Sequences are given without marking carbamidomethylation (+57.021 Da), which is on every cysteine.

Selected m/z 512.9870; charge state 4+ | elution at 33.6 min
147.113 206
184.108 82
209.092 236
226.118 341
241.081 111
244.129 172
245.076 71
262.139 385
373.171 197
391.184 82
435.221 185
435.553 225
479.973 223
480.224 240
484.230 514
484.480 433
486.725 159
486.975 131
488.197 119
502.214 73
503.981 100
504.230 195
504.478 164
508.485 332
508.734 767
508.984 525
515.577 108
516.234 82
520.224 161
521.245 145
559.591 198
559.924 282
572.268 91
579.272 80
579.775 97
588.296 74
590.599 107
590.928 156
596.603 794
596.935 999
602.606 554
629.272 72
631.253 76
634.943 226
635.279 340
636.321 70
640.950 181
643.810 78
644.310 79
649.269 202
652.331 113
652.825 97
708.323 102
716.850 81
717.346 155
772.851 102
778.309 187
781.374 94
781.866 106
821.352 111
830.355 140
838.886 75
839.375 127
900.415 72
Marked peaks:
* 147.113 = y1 +K
* 262.139 = y2 +D
* 391.184 = y3 +E
* 520.224 = y4 +E
* 649.269 = y5 +E
* 778.309 = y6 +E
* 588.296 = y9 2+ +RLK
* 652.331 = y10 2+ +Q
* 435.221 = y10 3+
* 716.850 = y11 2+ +E
* 781.374 = y12 2+ +E
* 521.245 = y12 3+
* 838.886 = y13 2+ +D
* 559.591 = y13 3+
* 602.606 = y14 3+ +Q(+0.98)
* 484.230 = y15 4+ +K
* 244.129 = b2 +DK
* 373.171 = b3 +Q(+0.98)
* 488.197 = b4 +D
* 572.268 = b9 2+
* 636.321 = b10 2+ +K
* 596.603 = b14 3+
* 634.943 = b15 3+ +D
* 502.214 = y4-H2O
* 631.253 = y5-H2O
* 643.810 = y10-NH3 2+
* 772.851 = y12-NH3 2+
* 226.118 = b2-H2O
* 508.485 = precursor-H2O 4+
* 508.734 = precursor-NH3 4+
* 245.076 = int. Q(+0.98)D
* 435.553 = y10 3+ M+1
* 484.480 = y15 4+ M+1
* 508.984 = precursor-NH3 4+ M+1
* 559.924 = y13 3+ M+1
* 596.935 = b14 3+ M+1
* 635.279 = b15 3+ M+1
* 644.310 = y10-NH3 2+ M+1
Best match: DKQ(+0.98)DEEQRLKEEEEDK
Chance of being right: 0.75
Also possible: DKQDEEQ(+0.98)RLKEEEEDK, 0.20
Source protein: Calreticulin (CALR, P27797)
Neutral mass: 2047.919 Da

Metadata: Material from Homo sapiens was analysed. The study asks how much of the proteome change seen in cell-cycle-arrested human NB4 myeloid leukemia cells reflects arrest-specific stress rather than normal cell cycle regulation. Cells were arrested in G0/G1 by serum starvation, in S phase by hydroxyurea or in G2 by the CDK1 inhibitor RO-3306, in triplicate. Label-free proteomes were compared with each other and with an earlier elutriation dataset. Sample details: strain: NB4; material: cells; medium: RPMI-1640; method: label-free nanoLC-MS/MS, Q Exactive, Top10 HCD. Digestion: trypsin. Fragmentation was carried out by HCD.